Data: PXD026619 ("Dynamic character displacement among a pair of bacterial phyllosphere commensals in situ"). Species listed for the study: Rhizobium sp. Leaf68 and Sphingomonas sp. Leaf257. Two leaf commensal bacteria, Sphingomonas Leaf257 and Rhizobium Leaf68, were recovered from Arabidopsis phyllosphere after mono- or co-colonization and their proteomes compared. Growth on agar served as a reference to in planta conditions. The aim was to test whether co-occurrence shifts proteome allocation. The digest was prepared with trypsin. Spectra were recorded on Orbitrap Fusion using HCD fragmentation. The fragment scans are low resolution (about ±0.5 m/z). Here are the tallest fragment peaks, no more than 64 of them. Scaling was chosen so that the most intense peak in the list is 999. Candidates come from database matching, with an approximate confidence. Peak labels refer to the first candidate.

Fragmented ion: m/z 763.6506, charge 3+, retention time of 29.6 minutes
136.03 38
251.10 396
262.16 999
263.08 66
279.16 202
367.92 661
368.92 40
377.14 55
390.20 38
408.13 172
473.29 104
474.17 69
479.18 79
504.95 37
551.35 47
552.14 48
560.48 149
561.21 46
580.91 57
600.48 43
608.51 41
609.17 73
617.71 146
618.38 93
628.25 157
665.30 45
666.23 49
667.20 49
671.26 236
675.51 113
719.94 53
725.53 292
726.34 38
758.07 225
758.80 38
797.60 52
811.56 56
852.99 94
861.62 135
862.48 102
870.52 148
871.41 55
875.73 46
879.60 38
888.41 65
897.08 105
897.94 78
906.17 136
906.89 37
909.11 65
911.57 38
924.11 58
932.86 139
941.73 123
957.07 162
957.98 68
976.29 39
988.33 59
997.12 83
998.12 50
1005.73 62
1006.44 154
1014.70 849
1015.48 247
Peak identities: 262.16 is y2, 377.14 is y3, 367.92 is y6 2+, 560.48 is y9 2+, 617.71 is y10 2+, 675.51 is y11 2+, 870.52 is y15 2+, 906.17 is y16 2+, 941.73 is y17 2+, 628.25 is y17 3+, 725.53 is y19 3+, 279.16 is b2, 408.13 is b3, 479.18 is b4, 957.07 is b17 2+, 1014.70 is b18 2+, 861.62 is y15-H2O 2+, 897.08 is y16-H2O 2+, 997.12 is y18-H2O 2+, 390.20 is b3-H2O, 251.10 is a2, 758.07 is parent-H2O 3+, 136.03 is Y immonium
Rank 1: DYEAAGAFDDDRNDSRNDSR 0.99
Elemental formula: C90H133N31O40
Theoretical neutral mass: 2287.9326 Da
Precursor mass error: -1.2 ppm
Matched intensity: 66%
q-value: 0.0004
Precursor neutral mass: 2287.930 Da
Stretches of unproven order: G6-D9, R12-D14, S15-N17, S19-R20